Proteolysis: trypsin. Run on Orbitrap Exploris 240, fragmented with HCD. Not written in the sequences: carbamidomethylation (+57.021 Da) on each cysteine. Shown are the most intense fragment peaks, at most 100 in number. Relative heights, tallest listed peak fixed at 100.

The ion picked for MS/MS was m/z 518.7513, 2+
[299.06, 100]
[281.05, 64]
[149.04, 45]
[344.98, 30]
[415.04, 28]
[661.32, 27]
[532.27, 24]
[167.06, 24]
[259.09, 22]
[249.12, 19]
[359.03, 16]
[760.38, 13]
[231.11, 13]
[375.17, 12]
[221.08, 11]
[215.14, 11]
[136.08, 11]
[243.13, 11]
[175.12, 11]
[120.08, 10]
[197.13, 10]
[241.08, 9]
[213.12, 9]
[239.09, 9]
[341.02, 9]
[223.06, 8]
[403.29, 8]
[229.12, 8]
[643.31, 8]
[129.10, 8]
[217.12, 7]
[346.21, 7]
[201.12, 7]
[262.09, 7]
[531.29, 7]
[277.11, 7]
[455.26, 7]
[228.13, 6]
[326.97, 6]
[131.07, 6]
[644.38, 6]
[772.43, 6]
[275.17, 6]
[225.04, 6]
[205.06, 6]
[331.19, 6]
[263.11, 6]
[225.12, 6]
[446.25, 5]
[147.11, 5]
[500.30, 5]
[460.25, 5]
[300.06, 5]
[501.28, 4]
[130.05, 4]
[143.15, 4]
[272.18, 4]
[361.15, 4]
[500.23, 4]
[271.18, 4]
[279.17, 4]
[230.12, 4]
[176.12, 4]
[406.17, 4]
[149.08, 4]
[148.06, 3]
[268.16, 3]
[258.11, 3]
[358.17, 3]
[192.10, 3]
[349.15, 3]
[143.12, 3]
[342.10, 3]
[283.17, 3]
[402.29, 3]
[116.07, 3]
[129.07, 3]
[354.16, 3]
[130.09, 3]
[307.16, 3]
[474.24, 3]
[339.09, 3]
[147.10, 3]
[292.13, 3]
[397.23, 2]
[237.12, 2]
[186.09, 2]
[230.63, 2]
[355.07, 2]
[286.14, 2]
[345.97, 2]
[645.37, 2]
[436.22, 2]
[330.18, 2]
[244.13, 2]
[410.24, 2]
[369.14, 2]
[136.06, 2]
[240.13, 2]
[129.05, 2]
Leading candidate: EFVEGEAGAK - near certain
Modifications: none | Calculated monoisotopic mass: 1035.4873 Da | Precursor mass error: +0.7 ppm | Explained intensity: 16% | Bonds covered: 6 of 9 | Residues whose order the peaks leave open: E1-F2, G5-E6, G8-A9
Identified fragments:
* 120.08 = imm(F)
* 129.10 = y1-H2O
* 130.09 = y1-NH3
* 147.11 = y1
* 201.12 = y2-NH3
* 249.12 = a2
* 275.17 = y3
* 346.21 = y4
* 358.17 = b3-H2O
* 532.27 = y6
* 643.31 = y7-H2O
* 661.32 = y7
* 760.38 = y8